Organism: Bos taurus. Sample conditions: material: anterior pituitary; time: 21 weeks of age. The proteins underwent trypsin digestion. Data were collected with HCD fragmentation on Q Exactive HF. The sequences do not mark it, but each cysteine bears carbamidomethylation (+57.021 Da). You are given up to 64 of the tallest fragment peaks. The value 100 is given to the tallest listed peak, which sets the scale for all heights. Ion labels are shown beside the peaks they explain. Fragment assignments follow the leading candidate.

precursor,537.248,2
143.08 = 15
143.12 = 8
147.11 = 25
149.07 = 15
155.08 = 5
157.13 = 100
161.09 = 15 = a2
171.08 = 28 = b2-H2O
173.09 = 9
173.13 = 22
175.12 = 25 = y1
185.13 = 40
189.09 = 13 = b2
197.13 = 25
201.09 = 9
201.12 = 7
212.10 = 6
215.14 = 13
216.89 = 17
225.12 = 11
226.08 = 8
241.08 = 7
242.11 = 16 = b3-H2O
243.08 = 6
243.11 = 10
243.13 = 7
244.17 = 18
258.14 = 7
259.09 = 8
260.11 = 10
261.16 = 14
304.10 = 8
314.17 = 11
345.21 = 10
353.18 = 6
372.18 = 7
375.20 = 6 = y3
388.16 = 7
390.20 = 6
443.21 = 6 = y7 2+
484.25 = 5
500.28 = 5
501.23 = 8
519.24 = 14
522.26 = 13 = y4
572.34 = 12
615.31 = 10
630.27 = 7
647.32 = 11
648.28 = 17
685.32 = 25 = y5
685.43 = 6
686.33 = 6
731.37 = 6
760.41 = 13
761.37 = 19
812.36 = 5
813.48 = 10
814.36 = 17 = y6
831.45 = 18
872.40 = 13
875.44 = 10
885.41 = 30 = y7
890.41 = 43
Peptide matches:
1) STAEYFAER: high
Calculated mass: 1072.4825 Da
Probably co-isolated: AIEIEEENK (2+), giving 147.11 y1, 185.13 b2, 261.16 y2, 314.17 b3, 390.20 y3, 519.24 y4, 648.28 y5, 761.37 y6, 890.41 y7